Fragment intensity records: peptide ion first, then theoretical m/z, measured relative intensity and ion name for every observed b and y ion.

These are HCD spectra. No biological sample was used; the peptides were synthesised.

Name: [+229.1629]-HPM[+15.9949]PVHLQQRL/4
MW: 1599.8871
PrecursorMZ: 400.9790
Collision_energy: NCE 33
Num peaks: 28
132.102 40 y1
184.118 140 b1 2+
232.645 40 b2 2+
272.664 10 y4 2+
288.203 50 y2
306.162 160 b3 2+
315.504 20 b6 3+
329.206 20 y5 2+
353.199 60 b7 3+
354.689 20 b4 2+
367.229 999 b1
379.878 120 y9 3+
397.735 400 y6 2+
404.223 90 b5 2+
412.229 120 y10 3+
416.262 220 y3
447.269 80 y7 2+
472.752 70 b6 2+
495.796 330 y8 2+
529.294 20 b7 2+
544.320 549 y4
569.313 50 y9 2+
611.317 100 b3
657.404 320 y5
794.463 160 y6
807.438 60 b5
893.532 30 y7
990.584 30 y8

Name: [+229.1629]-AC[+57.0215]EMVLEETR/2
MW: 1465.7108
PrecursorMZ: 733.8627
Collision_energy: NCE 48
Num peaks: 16
175.119 759 y1
276.167 909 y2
301.207 350 b1
405.209 170 y3
461.238 310 b2
534.252 50 y4
590.281 999 b3
647.336 50 y5
721.321 639 b4
746.404 30 y6
820.389 250 b5
877.445 50 y7
933.474 50 b6
1006.487 20 y8
1062.516 20 b7
1166.518 20 y9

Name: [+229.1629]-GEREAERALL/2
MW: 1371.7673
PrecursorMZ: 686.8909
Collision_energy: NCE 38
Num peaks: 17
132.102 48 y1
245.186 143 y2
287.192 48 b1
416.234 285 b2
451.232 143 b6 2+
472.324 476 y4
479.277 285 y8 2+
529.283 999 b7 2+
543.799 143 y9 2+
564.802 333 b8 2+
572.335 190 b3
621.344 523 b9 2+
672.404 333 y6
701.378 190 b4
801.446 190 y7
901.458 285 b6
957.548 95 y8

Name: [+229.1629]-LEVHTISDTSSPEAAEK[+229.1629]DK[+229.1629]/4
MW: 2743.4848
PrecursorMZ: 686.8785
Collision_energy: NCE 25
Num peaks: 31
343.254 20 b1
354.716 230 b4 2+
376.276 150 y1
405.240 579 b5 2+
449.262 110 y8 3+
461.782 170 b6 2+
472.297 110 b2
478.273 30 y9 3+
489.305 30 y4 2+
491.303 40 y2
505.298 180 b7 2+
560.342 80 y6 2+
562.811 300 b8 2+
571.365 100 b3
613.335 130 b9 2+
624.864 20 y7 2+
646.014 20 y14 3+
656.851 100 b10 2+
673.390 829 y8 2+
700.367 140 b11 2+
708.424 130 b4
716.906 330 y9 2+
725.383 20 y16 3+
758.406 70 y17 3+
760.422 420 y10 2+
809.472 30 b5
810.946 340 y11 2+
868.459 300 y12 2+
911.975 999 y13 2+
968.517 280 y14 2+
1019.041 130 y15 2+

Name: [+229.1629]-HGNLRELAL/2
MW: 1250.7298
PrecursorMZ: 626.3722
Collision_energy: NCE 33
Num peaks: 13
132.102 79 y1
203.139 170 y2
367.229 443 b1
404.243 375 b5 2+
424.251 45 b2
468.764 454 b6 2+
525.306 500 b7 2+
538.294 159 b3
560.825 999 b8 2+
601.367 68 y5
714.451 91 y6
828.494 57 y7
885.515 760 y8

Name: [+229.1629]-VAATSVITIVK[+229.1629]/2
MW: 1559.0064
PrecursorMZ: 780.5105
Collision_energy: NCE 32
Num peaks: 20
329.239 569 b1
376.276 999 y1
400.276 340 b2
471.313 280 b3
475.344 340 y2
572.361 290 b4
588.428 120 y3
659.393 260 b5
689.476 330 y4
758.461 589 b6
802.560 330 y5
871.545 280 b7
901.628 140 y6
972.593 220 b8
988.660 220 y7
1085.677 80 b9
1089.708 210 y8
1160.745 160 y9
1184.745 210 b10
1231.782 430 y10

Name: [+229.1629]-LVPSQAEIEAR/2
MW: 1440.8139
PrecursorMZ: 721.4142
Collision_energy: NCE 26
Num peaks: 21
175.119 120 y1
246.156 440 y2
343.254 519 b1
375.199 10 y3
442.323 949 b2
488.283 150 y4
500.757 30 y9 2+
550.291 30 y10 2+
617.325 10 y5
626.407 20 b4
688.362 30 y6
754.466 50 b5
816.421 20 y7
825.503 40 b6
903.453 20 y8
954.546 180 b7
1000.506 999 y9
1067.630 60 b8
1099.574 280 y10
1196.672 270 b9
1267.710 70 b10

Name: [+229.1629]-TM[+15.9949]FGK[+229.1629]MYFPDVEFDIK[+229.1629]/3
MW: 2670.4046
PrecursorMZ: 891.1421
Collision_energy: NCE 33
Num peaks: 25
331.218 140 b1
376.276 539 y1
478.253 40 b2
489.360 999 y2
520.304 70 b5 2+
585.824 130 b6 2+
596.327 140 y8 2+
604.387 190 y3
667.356 480 b7 2+
669.861 40 y9 2+
740.890 629 b8 2+
751.455 370 y4
846.930 659 b10 2+
880.498 300 y5
896.464 90 b11 2+
960.986 110 b12 2+
979.566 400 y6
1024.052 60 y13 2+
1034.520 50 b13 2+
1092.033 170 b14 2+
1094.593 80 y7
1097.587 60 y14 2+
1191.646 500 y8
1338.714 80 y9
1501.778 40 y10

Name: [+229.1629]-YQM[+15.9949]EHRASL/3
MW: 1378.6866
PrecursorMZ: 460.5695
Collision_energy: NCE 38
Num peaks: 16
110.071 350 H immonium
132.102 270 y1
219.134 140 y2
290.171 30 y3
292.169 290 y5 2+
356.690 40 y6 2+
393.234 889 b1
446.272 460 y4
467.718 30 b5 2+
521.292 999 b2
545.769 60 b6 2+
581.287 110 b7 2+
583.331 979 y5
668.328 70 b3
712.374 270 y6
797.370 40 b4

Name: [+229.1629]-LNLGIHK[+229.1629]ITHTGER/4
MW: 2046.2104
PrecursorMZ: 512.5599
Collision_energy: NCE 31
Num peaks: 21
175.119 624 y1
300.148 125 y5 2+
412.273 999 b7 3+
436.584 749 y9 3+
439.276 375 b6 2+
449.967 500 b8 3+
457.297 375 b2
462.231 250 y4
483.650 375 b9 3+
493.286 125 y11 3+
529.336 125 b10 3+
585.843 749 y8 2+
599.290 500 y5
625.040 375 b13 3+
627.403 874 b4
654.373 874 y9 2+
700.337 624 y6
710.915 125 y10 2+
739.425 125 y11 2+
740.487 624 b5
813.421 375 y7

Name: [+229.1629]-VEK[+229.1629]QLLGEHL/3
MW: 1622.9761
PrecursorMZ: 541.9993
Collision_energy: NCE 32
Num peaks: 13
269.161 200 y2
329.239 10 b1
398.203 10 y3
408.273 10 b3 2+
455.225 30 y4
458.281 10 b2
472.302 70 b4 2+
528.845 150 b5 2+
568.309 10 y5
585.387 150 b6 2+
613.897 200 b7 2+
678.419 999 b8 2+
746.948 40 b9 2+

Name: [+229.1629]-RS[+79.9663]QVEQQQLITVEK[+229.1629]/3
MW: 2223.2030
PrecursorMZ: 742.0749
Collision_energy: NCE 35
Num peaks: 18
277.138 20 b2 2+
376.276 480 y1
386.271 60 b1
390.702 50 b4 2+
455.223 160 b5 2+
505.318 559 y2
519.253 230 b6 2+
583.282 360 b7 2+
604.387 360 y3
647.311 609 b8 2+
703.853 220 b9 2+
705.434 999 y4
760.395 50 b10 2+
780.397 30 b4
818.518 450 y5
909.439 40 b5
931.603 150 y6
1059.661 40 y7

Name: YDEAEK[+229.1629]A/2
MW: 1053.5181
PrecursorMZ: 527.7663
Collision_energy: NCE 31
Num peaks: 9
279.098 999 b2
408.140 310 b3
447.313 809 y2
479.177 240 b4
483.243 140 b6 2+
576.355 809 y3
647.393 949 y4
776.435 719 y5
891.462 400 y6

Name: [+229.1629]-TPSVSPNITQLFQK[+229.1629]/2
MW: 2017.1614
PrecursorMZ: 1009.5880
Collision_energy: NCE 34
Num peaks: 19
331.218 999 b1
376.276 460 y1
504.334 200 y2
515.303 200 b3
614.371 310 b4
651.403 260 y3
701.403 460 b5
764.487 160 y4
844.483 120 y13 2+
892.545 100 y5
912.499 100 b7
993.593 270 y6
1025.583 110 b8
1254.689 80 b10
1317.773 350 y9
1367.773 80 b11
1404.805 170 y10
1642.900 60 b13
1687.958 210 y13